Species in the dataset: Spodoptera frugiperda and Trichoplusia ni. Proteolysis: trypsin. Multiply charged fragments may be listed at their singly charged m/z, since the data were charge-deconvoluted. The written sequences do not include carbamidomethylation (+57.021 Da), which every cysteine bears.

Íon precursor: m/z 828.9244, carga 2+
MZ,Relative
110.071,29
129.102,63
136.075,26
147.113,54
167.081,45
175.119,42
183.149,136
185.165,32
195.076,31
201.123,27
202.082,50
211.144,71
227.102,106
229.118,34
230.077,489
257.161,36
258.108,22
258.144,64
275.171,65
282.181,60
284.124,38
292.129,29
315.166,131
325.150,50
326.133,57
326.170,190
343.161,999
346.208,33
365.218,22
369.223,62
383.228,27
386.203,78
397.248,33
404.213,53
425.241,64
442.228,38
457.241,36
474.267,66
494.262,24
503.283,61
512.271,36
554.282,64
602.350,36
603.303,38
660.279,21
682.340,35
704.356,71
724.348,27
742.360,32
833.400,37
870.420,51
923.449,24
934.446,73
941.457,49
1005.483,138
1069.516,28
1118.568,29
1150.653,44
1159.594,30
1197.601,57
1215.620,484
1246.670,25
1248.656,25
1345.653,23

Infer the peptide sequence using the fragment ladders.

Taking the precursor at m/z 828.9244 with its charge of 2+, we get a neutral mass of 1655.834 Da.

y series, reading in from the C-terminus, initial value water plus a proton (19.018):
y1 147.113: +128.095 = K
y2 275.171: +128.058 = Q
y3 346.208: +71.037 = A
y4 474.267: +128.059 = Q
y5 603.303: +129.036 = E
y6 704.356: +101.053 = T
y7 833.400: +129.044 = E
y8 934.446: +101.046 = T
y9 1005.483: +71.037 = A
y10 1118.568: +113.085 = L/I
y11 1215.620: +97.052 = P
MH+ - last y ion: 441.22 = an open gap

Start at 1.007 (a proton) and follow the b series from the N-terminus:
b2 230.077: +229.070 = a gap (could be D + N, in either order)
b3 343.161: +113.084 = L/I
b4 442.228: +99.067 = V

Sequence with mass gaps: [229.070]LVPLATETEQAQK. Mass does not tell L from I, so L stands for either.

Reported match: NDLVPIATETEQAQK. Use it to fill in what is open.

The gap of 229.070 is ND, calculated 229.070.
Whole peptide: calculated 1655.837 Da, measured 1655.834.

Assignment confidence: very strong, 99%
Interpreted peaks:
343.161,b(3)
230.077,b(2)
1215.620,y(11)
1005.483,y(9)
183.149,internal PI-CO
315.166,a(3)
934.446,y(8)
211.144,internal PI
704.356,y(6)
474.267,y(4)
275.171,y(2)
258.144,y(2)-NH3
425.241,internal DLVP
129.102,y(1)-H2O
282.181,internal PIA
1197.601,y(11)-H2O
326.133,b(3)-NH3
147.113,y(1)
202.082,a(2)
325.150,b(3)-H2O
442.228,b(4)
603.303,y(5)
833.400,y(7)
512.271,internal PIATE
257.161,y(2)-H2O
457.241,y(4)-NH3
229.118,internal DL
346.208,y(3)
1118.568,y(10)
383.228,internal PIAT
201.123,internal DL-CO
258.108,internal EQ